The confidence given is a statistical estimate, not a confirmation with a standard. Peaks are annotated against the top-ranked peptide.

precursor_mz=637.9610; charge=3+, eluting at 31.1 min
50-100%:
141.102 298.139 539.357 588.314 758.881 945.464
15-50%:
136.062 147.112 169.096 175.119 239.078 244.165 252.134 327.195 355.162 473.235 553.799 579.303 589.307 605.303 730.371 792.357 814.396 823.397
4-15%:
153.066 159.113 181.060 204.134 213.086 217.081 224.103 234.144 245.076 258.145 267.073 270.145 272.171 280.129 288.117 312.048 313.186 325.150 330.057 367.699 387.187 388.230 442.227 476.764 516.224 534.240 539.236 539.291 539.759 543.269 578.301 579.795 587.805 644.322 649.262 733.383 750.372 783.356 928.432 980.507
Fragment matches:
mz,ion
147.11,y(1)+
169.10,b(2)-H3PO4+
213.09,PD internal
234.14,y(2)+
239.08,a(2)+
258.15,KE internal
267.07,b(2)+
298.14,b(3)-H3PO4+
355.16,b(4)-H3PO4+
387.19,PSTT internal
442.23,TKPD internal
473.24,y(8)++
587.81,y(10)++
605.30,parent-H3PO4+++
730.37,y(13)++
733.38,y(6)+
750.37,y(14)-NH3++
758.88,y(14)++
814.40,y(15)-H2O++
823.40,y(15)++
928.43,y(8)-NH3+
945.46,y(8)+
Candidate sequences:
  S[Phospho]VEGPSTTKPDNKEQSK (99%)
Modifications: phosphorylation on S1 | Elemental formula: C75H127N22O34P | Share of listed intensity explained: 46%

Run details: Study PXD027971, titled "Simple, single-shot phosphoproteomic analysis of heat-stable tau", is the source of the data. Species in the dataset: Macaca mulatta and Rattus norvegicus. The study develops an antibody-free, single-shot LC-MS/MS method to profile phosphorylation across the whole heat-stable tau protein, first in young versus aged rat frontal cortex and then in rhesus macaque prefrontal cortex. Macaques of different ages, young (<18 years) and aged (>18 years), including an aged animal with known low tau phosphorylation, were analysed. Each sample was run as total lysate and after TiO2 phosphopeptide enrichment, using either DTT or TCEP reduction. Protease: trypsin. For these measurements the instrument was Q Exactive.